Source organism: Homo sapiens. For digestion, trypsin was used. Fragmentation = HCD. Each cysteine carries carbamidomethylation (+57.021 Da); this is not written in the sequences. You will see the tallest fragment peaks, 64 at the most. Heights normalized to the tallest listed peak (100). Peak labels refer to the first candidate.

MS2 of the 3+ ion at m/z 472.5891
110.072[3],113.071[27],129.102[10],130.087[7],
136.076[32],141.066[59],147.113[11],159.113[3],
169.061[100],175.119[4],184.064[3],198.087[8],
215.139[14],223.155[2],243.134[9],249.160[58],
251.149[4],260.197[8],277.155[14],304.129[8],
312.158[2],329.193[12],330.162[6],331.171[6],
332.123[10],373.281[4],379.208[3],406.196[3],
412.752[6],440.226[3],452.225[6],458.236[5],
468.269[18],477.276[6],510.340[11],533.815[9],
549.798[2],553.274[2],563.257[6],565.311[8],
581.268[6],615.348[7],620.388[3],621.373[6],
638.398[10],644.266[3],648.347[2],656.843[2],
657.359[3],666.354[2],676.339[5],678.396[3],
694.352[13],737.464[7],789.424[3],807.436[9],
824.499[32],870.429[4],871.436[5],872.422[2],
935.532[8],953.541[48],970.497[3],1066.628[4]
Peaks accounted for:
| m/z | ion |
|---|---|
| 147.113 | y1 +K |
| 260.197 | y2 +L |
| 373.281 | y3 +I |
| 510.340 | y4 +H |
| 638.398 | y5 +Q |
| 737.464 | y6 +V |
| 824.499 | y7 +S |
| 412.752 | y7++ |
| 953.541 | y8 +E |
| 477.276 | y8++ |
| 1066.628 | y9 +I |
| 533.815 | y9++ |
| 615.348 | y10++ +Y |
| 129.102 | y1-H2O |
| 130.087 | y1-NH3 |
| 621.373 | y5-NH3 |
| 935.532 | y8-H2O |
| 468.269 | y8-H2O++ |
| 169.061 | b2-H2O |
| 332.123 | b3-H2O |
| 215.139 | internal-IE-CO |
| 223.155 | internal-HI-CO |
| 243.134 | internal-IE |
| 249.160 | internal-YI-CO |
| 251.149 | internal-HI |
| 277.155 | internal-YI |
| 379.208 | internal-QHI |
| 406.196 | internal-YIE |
| 452.225 | internal-SVQH |
| 110.072 | immonium H |
| 136.076 | immonium Y |
Best hit: [+42.0106]-SGYIESVQHILK
Confidence: almost certain
Other possibilities: -
Chemical formula: C64H102N16O20 | Intensity explained: 67% | Bond coverage: 10 of 11 | Protein's organism: Homo sapiens | Observed mass: 1414.745 Da | Order not fixed by the main ion series: S1-G2